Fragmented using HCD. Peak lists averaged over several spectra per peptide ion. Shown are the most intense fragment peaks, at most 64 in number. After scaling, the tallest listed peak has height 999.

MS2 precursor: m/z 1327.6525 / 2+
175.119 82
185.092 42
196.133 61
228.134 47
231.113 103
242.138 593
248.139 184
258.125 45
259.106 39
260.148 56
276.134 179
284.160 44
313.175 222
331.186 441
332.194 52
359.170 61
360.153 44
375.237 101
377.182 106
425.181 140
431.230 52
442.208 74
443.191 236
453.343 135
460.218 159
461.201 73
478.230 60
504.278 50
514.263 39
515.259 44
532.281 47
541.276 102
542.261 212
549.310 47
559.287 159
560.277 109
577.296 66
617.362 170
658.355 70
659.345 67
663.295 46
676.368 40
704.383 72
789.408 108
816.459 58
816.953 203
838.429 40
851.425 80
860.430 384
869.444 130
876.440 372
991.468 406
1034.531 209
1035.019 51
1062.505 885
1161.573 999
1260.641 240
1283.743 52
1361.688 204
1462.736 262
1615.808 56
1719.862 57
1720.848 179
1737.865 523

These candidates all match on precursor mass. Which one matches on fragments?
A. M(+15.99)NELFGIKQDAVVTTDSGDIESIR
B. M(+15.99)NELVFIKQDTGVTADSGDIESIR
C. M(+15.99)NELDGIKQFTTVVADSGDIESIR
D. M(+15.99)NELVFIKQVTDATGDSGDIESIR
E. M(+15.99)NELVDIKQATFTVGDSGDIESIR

C
b and y ions matched: 8 for A, 8 for B, 13 for C, 7 for D and 7 for E.

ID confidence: firm
Annotated peaks: y1 at 175.119, int QF-CO at 248.139, int QF at 276.134, int QFT-H2O at 359.170, y3 at 375.237, int QFT at 377.182, int QFTT at 478.230, y4 at 504.278, y5 at 617.362, y7 at 789.408, y16-H2O²⁺ at 860.430, y8 at 876.440, y9 at 991.468, y10 at 1062.505, y11 at 1161.573, y12 at 1260.641, y13 at 1361.688, y14 at 1462.736, y16-H2O at 1719.862, y16-NH3 at 1720.848, y16 at 1737.865